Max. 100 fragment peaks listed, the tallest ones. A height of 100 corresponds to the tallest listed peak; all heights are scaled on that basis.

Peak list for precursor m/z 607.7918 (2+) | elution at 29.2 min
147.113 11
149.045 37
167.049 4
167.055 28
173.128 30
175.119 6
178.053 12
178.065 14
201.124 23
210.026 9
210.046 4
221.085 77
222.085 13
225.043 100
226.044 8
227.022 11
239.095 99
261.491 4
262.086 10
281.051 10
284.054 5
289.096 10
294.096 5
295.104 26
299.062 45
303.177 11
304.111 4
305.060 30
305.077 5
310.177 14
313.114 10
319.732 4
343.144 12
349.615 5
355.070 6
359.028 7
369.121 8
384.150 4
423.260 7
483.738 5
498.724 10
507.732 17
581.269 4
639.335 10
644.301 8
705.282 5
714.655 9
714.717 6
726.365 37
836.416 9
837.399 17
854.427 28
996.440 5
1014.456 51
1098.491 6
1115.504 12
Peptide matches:
  VTC[Carbamidomethyl]QSSELYK - high, 99%
Modifications: carbamidomethylation on C3
Chemical formula: C51H83N13O19S
Theoretical neutral mass: 1213.5649 Da
Protein: Alpha-1,6-mannosylglycoprotein 6-beta-N-acetylglucosaminyltransferase A (Mgat5, Q8R4G6)
Protein positions: 678-687
Residues whose order the peaks leave open: S6-E7
Ions assigned:
147.113: y1
173.128: a2
201.124: b2
310.177: y2
343.144: b3-H2O
423.260: y3
498.724: y8-H2O++
507.732: y8++
639.335: y5
726.365: y6
836.416: y7-H2O
837.399: y7-NH3
854.427: y7
996.440: y8-H2O
1014.456: y8
1115.504: y9

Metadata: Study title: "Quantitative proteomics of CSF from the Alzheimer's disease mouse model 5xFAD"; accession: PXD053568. Sample source (organism): Mus musculus. The sample: material: cerebrospinal fluid. Protein cleavage by trypsin. The measurements used Q Exactive HF as the mass spectrometer and HCD for fragmentation.